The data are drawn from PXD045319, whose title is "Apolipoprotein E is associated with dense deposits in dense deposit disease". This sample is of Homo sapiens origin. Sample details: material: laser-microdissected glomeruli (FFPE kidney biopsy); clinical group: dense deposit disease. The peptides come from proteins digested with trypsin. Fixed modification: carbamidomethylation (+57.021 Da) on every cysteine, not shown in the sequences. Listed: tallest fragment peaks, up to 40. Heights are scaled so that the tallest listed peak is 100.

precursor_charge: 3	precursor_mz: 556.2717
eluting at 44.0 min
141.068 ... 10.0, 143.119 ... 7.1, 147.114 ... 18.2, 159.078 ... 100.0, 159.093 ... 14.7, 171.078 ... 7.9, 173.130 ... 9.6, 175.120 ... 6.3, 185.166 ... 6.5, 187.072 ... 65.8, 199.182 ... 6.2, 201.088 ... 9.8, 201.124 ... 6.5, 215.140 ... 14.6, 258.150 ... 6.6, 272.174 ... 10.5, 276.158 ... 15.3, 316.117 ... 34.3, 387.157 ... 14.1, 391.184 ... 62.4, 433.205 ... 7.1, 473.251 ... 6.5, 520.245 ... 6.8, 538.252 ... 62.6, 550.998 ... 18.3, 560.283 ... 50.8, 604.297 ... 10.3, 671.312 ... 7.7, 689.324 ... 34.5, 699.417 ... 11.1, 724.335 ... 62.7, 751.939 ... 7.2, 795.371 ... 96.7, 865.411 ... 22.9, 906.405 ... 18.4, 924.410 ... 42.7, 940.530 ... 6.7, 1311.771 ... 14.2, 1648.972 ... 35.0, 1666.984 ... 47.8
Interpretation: CK[Methyl]PGFFNLESSNPR (85%)
Chemical formula: C73H111N21O22S; Error: -0.0 ppm; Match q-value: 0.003; Taxon: Homo sapiens; Measured neutral mass: 1665.793 Da; Order not fixed by the main ion series: C1-F5, F6-N7, S11-N12
Peak labels:
- y1, 175.120
- y2, 272.174
- b7++, 433.205
- y4, 473.251
- y5, 560.283
- b5, 604.297
- y6-H2O, 671.312
- y6, 689.324
- b7, 865.411